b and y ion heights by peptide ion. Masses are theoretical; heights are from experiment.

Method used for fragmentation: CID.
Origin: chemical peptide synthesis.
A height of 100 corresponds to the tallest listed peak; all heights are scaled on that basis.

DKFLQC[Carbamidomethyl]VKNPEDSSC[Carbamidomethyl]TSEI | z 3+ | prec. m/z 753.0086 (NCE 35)
244.129 Th / 1 <b2>
261.145 Th / 1 <y2>
316.674 Th / 1 <b5^2>
348.177 Th / 2 <y3>
391.198 Th / 1 <b3>
396.689 Th / 1 <b6^2>
446.223 Th / 1 <b7^2>
449.224 Th / 2 <y4>
504.282 Th / 1 <b4>
510.271 Th / 4 <b8^2>
567.292 Th / 5 <b9^2>
609.255 Th / 2 <y5>
615.819 Th / 1 <b10^2>
632.340 Th / 2 <b5>
680.340 Th / 14 <b11^2>
683.793 Th / 2 <y12^2>
696.287 Th / 4 <y6>
733.327 Th / 2 <y13^2>
737.853 Th / 5 <b12^2>
783.319 Th / 3 <y7>
792.371 Th / 1 <b6>
813.343 Th / 1 <y14^2>
824.885 Th / 8 <b14^2>
877.372 Th / 1 <y15^2>
891.439 Th / 5 <b7>
898.346 Th / 3 <y8>
904.901 Th / 14 <b15^2>
933.914 Th / 1 <y16^2>
955.425 Th / 40 <b16^2>
998.941 Th / 36 <b17^2>
1007.448 Th / 1 <y17^2>
1019.534 Th / 1 <b8>
1027.388 Th / 1 <y9>
1063.462 Th / 100 <b18^2>
1071.496 Th / 1 <y18^2>
1124.441 Th / 2 <y10>
1133.577 Th / 1 <b9>
1230.630 Th / 1 <b10>
1238.484 Th / 2 <y11>
1359.673 Th / 1 <b11>
1366.579 Th / 1 <y12>
1465.647 Th / 1 <y13>
1474.699 Th / 1 <b12>
1648.764 Th / 1 <b14>
1753.737 Th / 1 <y15>

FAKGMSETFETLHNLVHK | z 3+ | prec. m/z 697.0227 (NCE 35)
219.113 Th / 1 <b2>
268.138 Th / 1 <b5^2>
284.172 Th / 6 <y2>
347.208 Th / 5 <b3>
374.217 Th / 3 <y6^2>
376.176 Th / 1 <b7^2>
383.240 Th / 4 <y3>
404.229 Th / 5 <b4>
426.700 Th / 2 <b8^2>
481.283 Th / 5 <y8^2>
496.324 Th / 3 <y4>
500.234 Th / 2 <b9^2>
535.270 Th / 9 <b5>
545.804 Th / 2 <y9^2>
564.755 Th / 2 <b10^2>
610.367 Th / 10 <y5>
615.279 Th / 7 <b11^2>
619.338 Th / 23 <y10^2>
622.302 Th / 4 <b6>
669.862 Th / 13 <y11^2>
734.383 Th / 5 <y12^2>
740.350 Th / 7 <b13^2>
747.426 Th / 23 <y6>
751.344 Th / 5 <b7>
777.899 Th / 22 <y13^2>
797.372 Th / 8 <b14^2>
843.419 Th / 9 <y14^2>
852.392 Th / 5 <b8>
853.914 Th / 9 <b15^2>
860.510 Th / 6 <y7>
871.930 Th / 100 <y15^2>
903.448 Th / 30 <b16^2>
935.978 Th / 28 <y16^2>
961.558 Th / 6 <y8>
971.496 Th / 21 <y17^2>
971.978 Th / 21 <b17^2>
999.460 Th / 3 <b9>
1090.600 Th / 3 <y9>
1128.503 Th / 3 <b10>
1229.551 Th / 3 <b11>
1237.669 Th / 1 <y10>
1338.716 Th / 1 <y11>
1342.635 Th / 3 <b12>
1706.821 Th / 1 <b15>
1805.889 Th / 1 <b16>

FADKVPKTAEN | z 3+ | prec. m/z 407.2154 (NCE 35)
133.061 Th / 17 <y1>
219.113 Th / 22 <b2>
231.621 Th / 1 <b4^2>
262.103 Th / 1 <y2>
281.155 Th / 12 <b5^2>
281.645 Th / 12 <y5^2>
330.172 Th / 32 <y6^2>
333.140 Th / 1 <y3>
334.140 Th / 4 <b3>
379.706 Th / 5 <y7^2>
393.729 Th / 3 <b7^2>
434.188 Th / 1 <y4>
443.753 Th / 4 <y8^2>
462.235 Th / 14 <b4>
479.771 Th / 6 <b9^2>
501.267 Th / 69 <y9^2>
536.785 Th / 42 <y10^2>
544.293 Th / 100 <b10^2>
561.303 Th / 31 <b5>
562.283 Th / 11 <y5>
658.356 Th / 2 <b6>
659.336 Th / 23 <y6>
758.404 Th / 1 <y7>
786.451 Th / 1 <b7>
958.536 Th / 1 <b9>

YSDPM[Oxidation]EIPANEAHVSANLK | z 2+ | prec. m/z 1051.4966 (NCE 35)
366.130 Th / 1 <b3>
374.240 Th / 4 <y3>
445.277 Th / 1 <y4>
532.309 Th / 6 <y5>
577.302 Th / 1 <y11^2>
610.218 Th / 1 <b5>
625.828 Th / 1 <y12^2>
631.377 Th / 3 <y6>
682.370 Th / 1 <y13^2>
736.312 Th / 1 <b13^2>
739.260 Th / 5 <b6>
746.891 Th / 1 <y14^2>
768.436 Th / 6 <y7>
820.409 Th / 1 <y15^2>
829.362 Th / 1 <b15^2>
839.473 Th / 5 <y8>
852.344 Th / 38 <b7>
868.935 Th / 58 <y16^2>
921.902 Th / 2 <b17^2>
926.449 Th / 6 <y17^2>
949.397 Th / 1 <b8>
968.516 Th / 3 <y9>
969.965 Th / 2 <y18^2>
978.444 Th / 5 <b18^2>
1082.559 Th / 3 <y10>
1134.477 Th / 1 <b10>
1153.596 Th / 2 <y11>
1250.649 Th / 100 <y12>
1263.520 Th / 1 <b11>
1334.557 Th / 1 <b12>
1363.733 Th / 9 <y13>
1471.616 Th / 2 <b13>
1492.775 Th / 2 <y14>
1570.684 Th / 4 <b14>
1639.811 Th / 1 <y15>
1657.716 Th / 1 <b15>
1728.753 Th / 1 <b16>

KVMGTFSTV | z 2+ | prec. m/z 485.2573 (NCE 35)
208.620 Th / 1 <b4^2>
219.134 Th / 26 <y2>
228.171 Th / 20 <b2>
259.144 Th / 1 <b5^2>
306.166 Th / 20 <y3>
332.678 Th / 1 <b6^2>
359.211 Th / 62 <b3>
416.233 Th / 8 <b4>
426.718 Th / 37 <b8^2>
453.234 Th / 76 <y4>
517.280 Th / 100 <b5>
554.282 Th / 6 <y5>
611.304 Th / 59 <y6>
664.349 Th / 57 <b6>
742.344 Th / 51 <y7>
751.381 Th / 46 <b7>
841.412 Th / 1 <y8>
852.428 Th / 98 <b8>

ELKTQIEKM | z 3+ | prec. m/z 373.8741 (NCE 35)
150.058 Th / 3 <y1>
186.118 Th / 1 <b3^2>
204.102 Th / 2 <y3^2>
236.642 Th / 1 <b4^2>
243.134 Th / 1 <b2>
260.644 Th / 27 <y4^2>
278.153 Th / 32 <y2>
324.673 Th / 3 <y5^2>
371.229 Th / 1 <b3>
375.197 Th / 1 <y6^2>
407.196 Th / 100 <y3>
421.735 Th / 1 <b7^2>
439.244 Th / 14 <y7^2>
472.277 Th / 2 <b4>
485.782 Th / 3 <b8^2>
495.786 Th / 1 <y8^2>
520.280 Th / 71 <y4>
600.335 Th / 1 <b5>
648.339 Th / 1 <y5>
713.419 Th / 1 <b6>
842.462 Th / 1 <b7>

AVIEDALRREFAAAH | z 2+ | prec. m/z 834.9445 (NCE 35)
284.197 Th / 2 <b3>
298.151 Th / 2 <y3>
369.188 Th / 4 <y4>
401.204 Th / 2 <y7^2>
413.239 Th / 2 <b4>
434.748 Th / 1 <b8^2>
479.254 Th / 4 <y8^2>
512.799 Th / 3 <b9^2>
516.257 Th / 17 <y5>
528.266 Th / 3 <b5>
535.796 Th / 2 <y9^2>
571.315 Th / 100 <y10^2>
577.320 Th / 23 <b10^2>
599.304 Th / 6 <b6>
628.828 Th / 40 <y11^2>
645.299 Th / 7 <y6>
650.854 Th / 13 <b11^2>
686.373 Th / 23 <b12^2>
693.350 Th / 4 <y12^2>
712.388 Th / 5 <b7>
721.891 Th / 56 <b13^2>
749.892 Th / 9 <y13^2>
757.410 Th / 100 <b14^2>
799.426 Th / 4 <y14^2>
801.400 Th / 17 <y7>
868.489 Th / 15 <b8>
957.501 Th / 3 <y8>
1024.590 Th / 18 <b9>
1070.585 Th / 1 <y9>
1141.623 Th / 2 <y10>
1153.632 Th / 5 <b10>
1256.649 Th / 3 <y11>
1300.701 Th / 2 <b11>
1371.738 Th / 2 <b12>
1385.692 Th / 1 <y12>
1442.775 Th / 1 <b13>
1498.776 Th / 7 <y13>
1513.812 Th / 3 <b14>

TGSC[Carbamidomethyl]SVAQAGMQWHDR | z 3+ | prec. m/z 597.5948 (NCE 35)
175.119 Th / 4 <y1>
214.106 Th / 2 <y3^2>
246.108 Th / 4 <b3>
290.146 Th / 6 <y2>
307.146 Th / 2 <y4^2>
371.175 Th / 3 <y5^2>
406.139 Th / 4 <b4>
427.205 Th / 9 <y3>
465.206 Th / 14 <y7^2>
493.171 Th / 3 <b5>
500.725 Th / 19 <y8^2>
564.754 Th / 28 <y9^2>
592.240 Th / 2 <b6>
600.272 Th / 9 <y10^2>
613.284 Th / 11 <y4>
649.807 Th / 41 <y11^2>
663.277 Th / 3 <b7>
693.323 Th / 100 <y12^2>
741.343 Th / 13 <y5>
751.319 Th / 7 <b14^2>
791.335 Th / 5 <b8>
808.833 Th / 4 <b15^2>
816.854 Th / 98 <y14^2>
845.365 Th / 33 <y15^2>
862.372 Th / 1 <b9>
872.383 Th / 3 <y6>
919.394 Th / 4 <b10>
929.405 Th / 11 <y7>
1000.442 Th / 9 <y8>
1050.434 Th / 1 <b11>
1128.500 Th / 1 <y9>
1178.493 Th / 1 <b12>
1199.537 Th / 1 <y10>
1298.606 Th / 1 <y11>
1385.638 Th / 1 <y12>

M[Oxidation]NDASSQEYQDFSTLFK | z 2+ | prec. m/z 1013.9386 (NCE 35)
294.181 Th / 7 <y2>
377.113 Th / 20 <b3>
407.265 Th / 10 <y3>
448.150 Th / 29 <b4>
493.253 Th / 1 <y8^2>
508.313 Th / 21 <y4>
535.182 Th / 14 <b5>
595.345 Th / 55 <y5>
622.214 Th / 5 <b6>
639.306 Th / 2 <y10^2>
703.335 Th / 2 <y11^2>
742.413 Th / 48 <y6>
746.851 Th / 1 <y12^2>
750.272 Th / 14 <b7>
790.367 Th / 2 <y13^2>
825.886 Th / 3 <y14^2>
857.440 Th / 76 <y7>
879.315 Th / 25 <b8>
883.399 Th / 5 <y15^2>
940.421 Th / 3 <y16^2>
985.499 Th / 72 <y8>
1042.378 Th / 11 <b9>
1148.562 Th / 100 <y9>
1170.437 Th / 16 <b10>
1277.605 Th / 78 <y10>
1285.464 Th / 18 <b11>
1405.663 Th / 38 <y11>
1432.532 Th / 15 <b12>
1492.695 Th / 57 <y12>
1519.564 Th / 8 <b13>
1579.728 Th / 54 <y13>
1620.612 Th / 4 <b14>
1650.765 Th / 24 <y14>
1733.696 Th / 9 <b15>
1765.792 Th / 10 <y15>
1879.834 Th / 1 <y16>
1880.764 Th / 7 <b16>